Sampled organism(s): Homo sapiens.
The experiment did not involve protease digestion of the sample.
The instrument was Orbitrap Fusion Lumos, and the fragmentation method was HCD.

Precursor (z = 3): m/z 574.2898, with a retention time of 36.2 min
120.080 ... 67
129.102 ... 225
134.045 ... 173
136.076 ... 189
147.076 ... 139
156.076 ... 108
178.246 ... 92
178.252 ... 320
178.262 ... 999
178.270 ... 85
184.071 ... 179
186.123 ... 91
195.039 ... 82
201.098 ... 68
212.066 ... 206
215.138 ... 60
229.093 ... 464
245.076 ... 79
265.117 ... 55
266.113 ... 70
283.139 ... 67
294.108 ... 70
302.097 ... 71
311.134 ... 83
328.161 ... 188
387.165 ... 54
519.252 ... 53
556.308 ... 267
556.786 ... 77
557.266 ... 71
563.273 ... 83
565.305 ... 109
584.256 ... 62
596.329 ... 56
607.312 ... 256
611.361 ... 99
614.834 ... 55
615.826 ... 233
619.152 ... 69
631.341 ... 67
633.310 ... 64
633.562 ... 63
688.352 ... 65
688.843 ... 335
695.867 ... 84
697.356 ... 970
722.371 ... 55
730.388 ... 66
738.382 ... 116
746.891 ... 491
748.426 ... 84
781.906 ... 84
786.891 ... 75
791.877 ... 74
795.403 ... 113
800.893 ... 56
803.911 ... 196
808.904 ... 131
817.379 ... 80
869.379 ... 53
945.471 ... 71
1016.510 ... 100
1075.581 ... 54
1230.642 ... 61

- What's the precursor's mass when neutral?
  1719.848 Da = 3 × (m/z − 1.00728).

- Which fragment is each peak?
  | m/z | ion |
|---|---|
| 134.045 | y1 +D |
| 817.379 | y7 |
| 945.471 | y8 +K |
| 1016.510 | y9 +A |
| 565.305 | y10 2+ +I |
| 1230.642 | y11 +T |
| 615.826 | y11 2+ |
| 697.356 | y12 2+ +Y |
| 746.891 | y13 2+ +V |
| 803.911 | y14 2+ +N |
| 229.093 | b2 +NN |
| 328.161 | b3 +V |
| 730.388 | b13 2+ |
| 245.076 | y2-NH3 |
| 302.097 | y3-NH3 |
| 556.786 | y10-NH3 2+ |
| 607.312 | y11-NH3 2+ |
| 688.352 | y12-H2O 2+ |
| 688.843 | y12-NH3 2+ |
| 738.382 | y13-NH3 2+ |
| 795.403 | y14-NH3 2+ |
| 212.066 | b2-NH3 |
| 311.134 | b3-NH3 |
| 201.098 | a2 |
| 215.138 | internal TI |
| 265.117 | internal YT |
| 136.076 | imm Y |

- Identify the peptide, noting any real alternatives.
  NNVYTIAKRNVEGQD 99%